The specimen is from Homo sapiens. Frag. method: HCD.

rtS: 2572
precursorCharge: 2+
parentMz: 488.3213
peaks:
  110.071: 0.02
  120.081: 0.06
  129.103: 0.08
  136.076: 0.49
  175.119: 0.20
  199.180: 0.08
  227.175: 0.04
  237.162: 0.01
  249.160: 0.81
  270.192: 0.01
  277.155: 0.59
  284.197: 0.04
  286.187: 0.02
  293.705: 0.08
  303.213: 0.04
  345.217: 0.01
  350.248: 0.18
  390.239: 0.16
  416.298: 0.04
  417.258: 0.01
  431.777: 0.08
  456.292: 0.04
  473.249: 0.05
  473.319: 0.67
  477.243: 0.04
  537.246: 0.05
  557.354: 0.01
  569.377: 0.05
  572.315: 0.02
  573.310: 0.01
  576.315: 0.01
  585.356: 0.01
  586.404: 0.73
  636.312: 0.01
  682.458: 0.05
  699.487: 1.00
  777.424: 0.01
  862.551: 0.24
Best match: LYLLGIKR, 0.99
Mass error: +0.4 ppm | Intensity explained: 93% | Backbone bonds with an ion: 7 of 7 | From protein: Phosphatidylinositol polyphosphate 5-phosphatase type IV (INPP5E, Q9NRR6) | Location: 613-620 | Measured neutral mass: 974.628 Da | Order not fixed by the main ion series: none
Ions assigned: y6+ at 699.487, a2+ at 249.160, y5+ at 586.404, y4+ at 473.319, b2+ at 277.155, Y immonium at 136.076, y7+ at 862.551, y1+ at 175.119, y6++ at 350.248, b3+ at 390.239, y7++ at 431.777, int LL-CO at 199.180, y5++ at 293.705, y6-NH3+ at 682.458, y5-NH3+ at 569.377, y4-NH3+ at 456.292, y3+ at 416.298, int LLG at 284.197, y2+ at 303.213, int LL at 227.175, y2-NH3+ at 286.187, y4++ at 237.162